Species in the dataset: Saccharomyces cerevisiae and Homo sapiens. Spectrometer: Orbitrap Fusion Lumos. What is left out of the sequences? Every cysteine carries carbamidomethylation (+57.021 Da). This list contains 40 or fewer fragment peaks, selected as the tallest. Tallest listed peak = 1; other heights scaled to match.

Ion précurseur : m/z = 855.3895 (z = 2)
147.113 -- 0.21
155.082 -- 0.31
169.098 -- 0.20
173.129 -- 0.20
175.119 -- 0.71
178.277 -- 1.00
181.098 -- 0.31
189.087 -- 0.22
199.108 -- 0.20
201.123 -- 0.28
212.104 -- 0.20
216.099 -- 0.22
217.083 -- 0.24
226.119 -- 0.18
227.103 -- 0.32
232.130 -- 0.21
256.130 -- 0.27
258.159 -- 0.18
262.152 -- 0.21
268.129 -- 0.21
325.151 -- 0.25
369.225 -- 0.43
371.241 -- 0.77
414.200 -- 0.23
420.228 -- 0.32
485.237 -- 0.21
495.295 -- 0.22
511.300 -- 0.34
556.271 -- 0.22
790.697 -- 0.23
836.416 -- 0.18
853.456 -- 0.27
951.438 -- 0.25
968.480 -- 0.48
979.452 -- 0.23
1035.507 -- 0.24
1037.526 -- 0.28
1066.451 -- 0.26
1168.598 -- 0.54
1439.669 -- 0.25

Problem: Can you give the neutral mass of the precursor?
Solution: 1708.764 Da, the result of (m/z minus 1.00728) times 2.

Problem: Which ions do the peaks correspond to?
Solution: 175.12 is y1 +R; 371.24 is y3 +PV; 951.44 is y8; 1066.45 is y9 +D; 155.08 is b2 +GP; 256.13 is b3 +T; 511.30 is y5-H3PO4; 853.46 is y8-H3PO4; 1168.60 is y11-H3PO4; 325.15 is b4-H2O; 968.48 is b10-H2O

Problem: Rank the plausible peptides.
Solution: GPTSTSIDNIDGT[Phospho]PVR (firm, 99%)

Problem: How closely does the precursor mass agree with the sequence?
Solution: m/z (calc) = 855.3907; error = -1.4 ppm.